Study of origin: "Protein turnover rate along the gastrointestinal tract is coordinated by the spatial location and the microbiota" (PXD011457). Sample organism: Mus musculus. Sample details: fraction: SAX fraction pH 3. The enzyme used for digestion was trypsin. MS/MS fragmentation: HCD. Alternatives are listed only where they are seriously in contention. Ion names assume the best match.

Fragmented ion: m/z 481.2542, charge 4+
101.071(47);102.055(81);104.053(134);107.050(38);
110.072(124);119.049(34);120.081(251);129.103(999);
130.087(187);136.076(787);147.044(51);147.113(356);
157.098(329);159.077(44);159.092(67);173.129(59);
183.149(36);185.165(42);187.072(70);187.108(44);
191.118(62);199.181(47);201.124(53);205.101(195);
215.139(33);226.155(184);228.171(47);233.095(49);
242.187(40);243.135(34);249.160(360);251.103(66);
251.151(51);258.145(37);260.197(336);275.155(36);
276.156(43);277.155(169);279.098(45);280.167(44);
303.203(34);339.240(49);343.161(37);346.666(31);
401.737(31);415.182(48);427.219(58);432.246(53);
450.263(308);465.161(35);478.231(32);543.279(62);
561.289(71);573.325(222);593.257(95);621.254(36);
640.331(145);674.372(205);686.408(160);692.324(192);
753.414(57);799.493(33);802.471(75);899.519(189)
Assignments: y1 (147.11) | y2 (260.20) | y4 (432.25) | y5 (561.29) | y6 (674.37) | y7 (802.47) | y7²⁺ (401.74) | y8 (899.52) | y8²⁺ (450.26) | b2 (228.17) | b6 (692.32) | b6²⁺ (346.67) | y1-H2O (129.10) | y1-NH3 (130.09) | y2-H2O (242.19) | y5-H2O (543.28) | int PKL (339.24) | int LEGD (415.18) | int GEYD (465.16) | int KGEY (478.23) | int PKLEGD (640.33) | E immonium (102.06) | M immonium (104.05) | Y immonium (136.08)
Leading candidate: VKGEYDVTMPKLEGDLK
Confidence: 99%
Error: +0.5 ppm; Share of listed intensity explained: 56%; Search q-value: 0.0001; Protein: AHNAK nucleoprotein (Ahnak, E9Q616); Order taken from the database: V1-K2, G3-D6, V7-M9, G14-D15